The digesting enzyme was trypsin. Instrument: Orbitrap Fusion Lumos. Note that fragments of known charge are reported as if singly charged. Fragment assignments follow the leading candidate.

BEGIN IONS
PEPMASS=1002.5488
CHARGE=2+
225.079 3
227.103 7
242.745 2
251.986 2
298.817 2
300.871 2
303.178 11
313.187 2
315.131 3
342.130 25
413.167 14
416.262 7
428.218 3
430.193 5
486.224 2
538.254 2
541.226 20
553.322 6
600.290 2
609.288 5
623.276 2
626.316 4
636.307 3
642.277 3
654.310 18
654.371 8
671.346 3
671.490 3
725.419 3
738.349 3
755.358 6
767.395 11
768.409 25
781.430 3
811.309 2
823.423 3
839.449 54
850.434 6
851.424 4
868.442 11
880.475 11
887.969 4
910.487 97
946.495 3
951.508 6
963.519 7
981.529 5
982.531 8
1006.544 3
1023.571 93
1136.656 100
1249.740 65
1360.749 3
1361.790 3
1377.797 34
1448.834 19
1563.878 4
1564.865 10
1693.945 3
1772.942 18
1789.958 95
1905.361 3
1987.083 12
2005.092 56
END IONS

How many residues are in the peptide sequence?
The peptide is 19 residues long.

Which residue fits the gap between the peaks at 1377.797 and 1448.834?
The gap comes to 71.037. The residue that fits is alanine (A), residue mass 71.037.

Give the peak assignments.
303.178 y3; 416.262 y4; 553.322 y5; 654.371 y6; 768.409 y7; 839.449 y8; 910.487 y9; 1023.571 y10; 1136.656 y11; 1249.740 y12; 1377.797 y13; 1448.834 y14; 1789.958 y17; 755.358 b7; 868.442 b8; 981.529 b9; 1006.544 y10-NH3; 1772.942 y17-NH3; 538.254 b5-H2O; 609.288 b6-H2O; 850.434 b8-H2O; 851.424 b8-NH3; 963.519 b9-H2O; 227.103 int. PE; 313.187 int. AQL; 315.131 int. DAQ; 342.130 int. PED; 413.167 int. PEDA; 428.218 int. DAQL; 541.226 int. PEDAQ; 654.310 int. PEDAQL

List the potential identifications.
{"LTPEDAQLLLAANTHLGAR": "99%"}

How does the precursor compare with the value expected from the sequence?
The deviation from the calculated m/z of 1002.5473 is +1.5 ppm.

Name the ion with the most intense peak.
m/z 1136.656 is identified as y11, representing the last 11 residues (LLAANTHLGAR), charge 1+.

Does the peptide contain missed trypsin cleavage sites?
Zero.